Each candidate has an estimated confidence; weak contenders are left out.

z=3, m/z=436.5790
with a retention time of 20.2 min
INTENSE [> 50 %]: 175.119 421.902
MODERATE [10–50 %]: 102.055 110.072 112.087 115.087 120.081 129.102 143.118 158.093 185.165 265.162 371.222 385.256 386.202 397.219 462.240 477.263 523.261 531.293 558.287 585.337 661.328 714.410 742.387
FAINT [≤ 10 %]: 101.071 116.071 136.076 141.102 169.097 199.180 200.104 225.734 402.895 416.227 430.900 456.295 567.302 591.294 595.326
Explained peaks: 175.119 (y(1)) | 385.256 (y(3)) | 456.295 (y(4)) | 585.337 (y(5)) | 371.222 (y(6)++) | 477.263 (y(8)++) | 402.895 (y(10)+++) | 462.240 (b(8)++) | 567.302 (b(10)++) | 158.093 (y(1)-NH3) | 595.326 (y(10)-NH3++) | 430.900 (parent-NH3+++) | 102.055 (immonium E) | 112.087 (immonium R-NH3)
Sequence: TPRPDREAPLR
How sure: very high
Mods: none
Chemical formula: C55H94N20O17
Theoretical neutral mass: 1306.7106 Da
Mass error: +3.5 ppm
Matched intensity: 39%
Backbone bonds with an ion: 7 of 10
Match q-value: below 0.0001
Measured neutral mass: 1306.715 Da

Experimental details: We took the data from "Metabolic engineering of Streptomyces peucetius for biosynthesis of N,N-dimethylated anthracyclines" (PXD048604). Sample from Streptomyces peucetius subsp. caesius. The digesting enzyme was trypsin. Fragment spectra were generated by HCD and measured on Q Exactive HF.